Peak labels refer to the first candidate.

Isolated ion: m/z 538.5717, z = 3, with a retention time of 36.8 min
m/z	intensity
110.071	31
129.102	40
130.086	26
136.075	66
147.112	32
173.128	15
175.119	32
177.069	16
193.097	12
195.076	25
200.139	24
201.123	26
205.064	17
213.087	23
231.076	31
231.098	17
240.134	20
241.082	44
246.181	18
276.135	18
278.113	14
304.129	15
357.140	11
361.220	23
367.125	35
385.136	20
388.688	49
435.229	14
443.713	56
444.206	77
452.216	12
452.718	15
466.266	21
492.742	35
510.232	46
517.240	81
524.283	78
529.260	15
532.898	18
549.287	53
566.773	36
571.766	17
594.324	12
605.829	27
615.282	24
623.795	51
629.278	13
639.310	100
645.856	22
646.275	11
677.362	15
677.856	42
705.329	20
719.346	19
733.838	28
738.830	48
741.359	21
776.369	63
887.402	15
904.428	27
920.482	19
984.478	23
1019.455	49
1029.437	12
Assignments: {"y1 +R": 175.119, "y3 +SV": 361.220, "y4 +Y": 524.283, "y5 +D": 639.310, "y6 +H": 776.369, "y6^2": 388.688, "y7 +Q": 904.428, "y7^2": 452.718, "y8 +D": 1019.455, "y8^2": 510.232, "y9^2 +I": 566.773, "y10^2 +N": 623.795, "y11^2 +Y": 705.329, "y12^2 +G": 733.838, "b2 +M[Oxidation]G": 205.064, "y7-17": 887.402, "y7-18^2": 443.713, "y7-17^2": 444.206, "y10-17^2": 615.282, "b3-64": 304.129, "a2": 177.069, "precursor-64^3": 517.240, "precursor-17^3": 532.898, "int. YN": 278.113, "imm. H": 110.071, "imm. Y": 136.075}
Best match: M[Oxidation]GYNIDQHDYSVR
Probability: 99%
Alternative assignments: none
Modifications: oxidation on M1
Formula: C68H100N20O24S
Theoretical neutral mass: 1612.6940 Da
Intensity explained: 54%
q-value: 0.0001
Species: Pisum sativum
Order taken from the database: S11-V12

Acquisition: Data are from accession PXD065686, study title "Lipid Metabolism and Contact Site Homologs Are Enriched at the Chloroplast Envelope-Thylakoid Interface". Source organism: Lathyrus oleraceus. Sample details: material: chloroplast membrane fraction; extract: sucrose gradient membrane fraction, in-gel tryptic digest. The digesting enzyme was trypsin. Which instrument? Orbitrap Eclipse.